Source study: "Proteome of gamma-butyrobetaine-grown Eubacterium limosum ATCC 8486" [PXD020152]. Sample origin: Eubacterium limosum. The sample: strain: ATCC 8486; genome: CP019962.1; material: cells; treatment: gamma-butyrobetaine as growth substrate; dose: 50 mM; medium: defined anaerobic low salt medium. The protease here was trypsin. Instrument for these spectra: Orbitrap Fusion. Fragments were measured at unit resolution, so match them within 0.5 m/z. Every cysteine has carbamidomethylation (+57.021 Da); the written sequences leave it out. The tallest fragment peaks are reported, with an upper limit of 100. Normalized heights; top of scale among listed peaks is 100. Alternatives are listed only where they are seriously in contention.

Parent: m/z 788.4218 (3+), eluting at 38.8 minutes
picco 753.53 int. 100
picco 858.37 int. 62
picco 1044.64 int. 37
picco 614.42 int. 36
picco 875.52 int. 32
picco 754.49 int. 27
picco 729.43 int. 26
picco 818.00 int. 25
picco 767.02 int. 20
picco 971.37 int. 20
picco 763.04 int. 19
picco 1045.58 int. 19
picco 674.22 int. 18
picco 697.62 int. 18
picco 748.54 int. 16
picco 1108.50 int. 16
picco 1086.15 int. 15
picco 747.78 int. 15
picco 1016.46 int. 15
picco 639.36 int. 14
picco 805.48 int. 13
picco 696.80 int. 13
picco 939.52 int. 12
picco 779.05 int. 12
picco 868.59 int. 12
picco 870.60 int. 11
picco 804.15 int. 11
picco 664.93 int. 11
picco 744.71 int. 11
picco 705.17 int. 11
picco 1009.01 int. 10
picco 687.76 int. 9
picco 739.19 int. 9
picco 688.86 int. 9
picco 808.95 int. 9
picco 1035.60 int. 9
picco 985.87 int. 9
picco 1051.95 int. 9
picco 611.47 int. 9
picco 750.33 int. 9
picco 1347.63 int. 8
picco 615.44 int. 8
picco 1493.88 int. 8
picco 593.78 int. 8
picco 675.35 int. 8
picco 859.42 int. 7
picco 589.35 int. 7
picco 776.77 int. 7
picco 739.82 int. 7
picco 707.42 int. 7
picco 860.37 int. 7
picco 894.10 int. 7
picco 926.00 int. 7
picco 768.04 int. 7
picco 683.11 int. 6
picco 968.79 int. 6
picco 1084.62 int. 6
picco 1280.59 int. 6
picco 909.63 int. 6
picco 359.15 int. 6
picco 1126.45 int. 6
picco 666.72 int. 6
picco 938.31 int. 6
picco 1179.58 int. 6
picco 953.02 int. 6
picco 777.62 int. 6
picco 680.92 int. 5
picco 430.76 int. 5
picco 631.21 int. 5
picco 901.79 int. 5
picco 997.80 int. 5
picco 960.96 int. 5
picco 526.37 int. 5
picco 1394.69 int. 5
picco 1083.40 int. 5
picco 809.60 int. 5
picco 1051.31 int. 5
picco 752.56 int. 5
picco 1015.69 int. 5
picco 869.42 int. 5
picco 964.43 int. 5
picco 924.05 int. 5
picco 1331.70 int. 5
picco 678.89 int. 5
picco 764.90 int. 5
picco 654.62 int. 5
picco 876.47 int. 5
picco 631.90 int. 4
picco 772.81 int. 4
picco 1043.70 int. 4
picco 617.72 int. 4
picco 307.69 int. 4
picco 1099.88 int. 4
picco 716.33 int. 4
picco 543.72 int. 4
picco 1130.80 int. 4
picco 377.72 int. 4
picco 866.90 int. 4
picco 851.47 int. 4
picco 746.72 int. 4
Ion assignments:
y(6)+: 614.42
y(7)+ +D: 729.43
y(8)+ +E: 858.37
y(9)+ +L: 971.37
y(10)+ +L: 1084.62
y(11)++ +T: 593.78
y(18)++: 960.96
y(19)+++ +V: 674.22
b(13)++: 696.80
b(14)++ +L: 753.53
b(15)++ +E: 818.00
b(16)++ +D: 875.52
b(17)++ +P: 924.05
b(19)++ +LG: 1009.01
b(20)++ +A: 1044.64
b(13)-H2O++: 687.76
b(15)-H2O++: 808.95
b(20)-H2O++: 1035.60
b(21)-H2O++: 1086.15
y(6)+ iso1: 615.44
y(8)+ iso1: 859.42
Ranking: {"IDDVIDGIHSLTLLEDPLGATR": 0.90}
Theoretical neutral mass: 2362.2380 Da
Mass error: +2.4 ppm
Share of listed intensity explained: 42%
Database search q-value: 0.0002
From protein: Gamma-glutamyl phosphate reductase (proA, A0ABT5UT19)
Residues: 76-97
Species: Eubacterium limosum
Neutral mass: 2362.244 Da
Order not shown by the fragments: I1-D3, I5-L11, L18-G19, T21-R22